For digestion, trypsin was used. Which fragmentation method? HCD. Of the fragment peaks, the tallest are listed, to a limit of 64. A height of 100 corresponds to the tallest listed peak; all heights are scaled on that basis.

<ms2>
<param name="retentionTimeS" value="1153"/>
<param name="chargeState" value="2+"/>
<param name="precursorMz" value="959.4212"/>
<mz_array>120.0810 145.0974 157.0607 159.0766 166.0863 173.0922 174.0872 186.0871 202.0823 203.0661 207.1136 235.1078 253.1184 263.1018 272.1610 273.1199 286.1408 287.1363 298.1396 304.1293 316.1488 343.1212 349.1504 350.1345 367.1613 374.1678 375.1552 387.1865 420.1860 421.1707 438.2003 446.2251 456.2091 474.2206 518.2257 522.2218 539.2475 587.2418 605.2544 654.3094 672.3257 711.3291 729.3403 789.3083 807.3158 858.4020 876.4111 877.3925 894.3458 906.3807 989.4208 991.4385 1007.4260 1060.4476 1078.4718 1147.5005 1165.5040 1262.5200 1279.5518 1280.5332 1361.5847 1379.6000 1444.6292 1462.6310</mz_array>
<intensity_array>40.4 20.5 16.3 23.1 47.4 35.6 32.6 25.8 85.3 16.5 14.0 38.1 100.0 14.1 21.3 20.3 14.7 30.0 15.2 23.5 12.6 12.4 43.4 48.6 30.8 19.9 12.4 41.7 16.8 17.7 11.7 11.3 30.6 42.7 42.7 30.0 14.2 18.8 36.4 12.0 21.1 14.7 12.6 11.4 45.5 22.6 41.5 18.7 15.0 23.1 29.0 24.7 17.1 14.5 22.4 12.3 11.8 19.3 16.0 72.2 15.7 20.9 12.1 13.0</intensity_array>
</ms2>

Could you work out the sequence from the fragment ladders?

A precursor at m/z 959.4212 with charge 2+ means a neutral mass of 1916.828 Da.

The y series goes from the C-terminus, and its starting value is water plus a proton (19.018):
y1 166.0863: +147.0685 = F
y2 253.1184: +87.0321 = S
y3 367.1613: +114.0429 = N
y4 438.2003: +71.0390 = A
y5 539.2475: +101.0472 = T
y? 1444.6292: +905.3817 = an open gap
How far from the last y ion to MH+? 473.21 = an open gap

b series, read from the N-terminus, beginning at a proton (1.007):
b2 159.0766: +158.0693 = a gap that could be A + S, or G + T
b3 272.1610: +113.0844 = L/I
b4 387.1865: +115.0255 = D
b5 474.2206: +87.0341 = S
b7 672.3257: +198.1051 = a gap that could be P + T
b8 729.3403: +57.0146 = G
b9 876.4111: +147.0708 = F
b10 991.4385: +115.0274 = D
b11 1078.4718: +87.0333 = S
b12 1165.5040: +87.0322 = S
b13 1280.5332: +115.0292 = D
b14 1379.6000: +99.0668 = V

The steps fix {158.0693}LDS{198.1051}GFDSSDVTANSF, where a mass stands for residues that they leave open. Each L may be isoleucine.

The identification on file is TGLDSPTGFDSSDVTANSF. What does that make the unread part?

158.0693: TG, 158.069 by calculation
198.1051: PT, 198.100 by calculation
Whole peptide: calculated 1916.828 Da, measured 1916.828.

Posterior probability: 0.99
What each peak is: {"Imm-F": 120.0810, "int(TA-28)": 145.0974, "b(2)": 159.0766, "y(1)": 166.0863, "int(TA)": 173.0922, "int(NS-28)": 174.0872, "int(AN)": 186.0871, "int(NS)": 202.0823, "int(DS)": 203.0661, "y(2)-18": 235.1078, "y(2)": 253.1184, "int(FD)": 263.1018, "b(3)": 272.1610, "int(ANS)": 273.1199, "int(GLD)": 286.1408, "int(TAN)": 287.1363, "int(LDS-18)": 298.1396, "int(LDS)": 316.1488, "y(3)-18": 349.1504, "y(3)-17": 350.1345, "y(3)": 367.1613, "int(TANS)": 374.1678, "b(4)": 387.1865, "y(4)-18": 420.1860, "y(4)-17": 421.1707, "y(4)": 438.2003, "a(5)": 446.2251, "b(5)-18": 456.2091, "b(5)": 474.2206, "int(PTGFD)": 518.2257, "y(5)-17": 522.2218, "y(5)": 539.2475, "int(PTGFDS)": 605.2544, "b(7)-18": 654.3094, "b(7)": 672.3257, "b(8)-18": 711.3291, "b(8)": 729.3403, "b(9)-18": 858.4020, "b(9)": 876.4111, "b(10)": 991.4385, "b(11)": 1078.4718, "b(12)-18": 1147.5005, "b(12)": 1165.5040, "b(13)-18": 1262.5200, "b(13)": 1280.5332, "b(14)-18": 1361.5847, "b(14)": 1379.6000, "y(14)": 1444.6292, "b(15)-18": 1462.6310}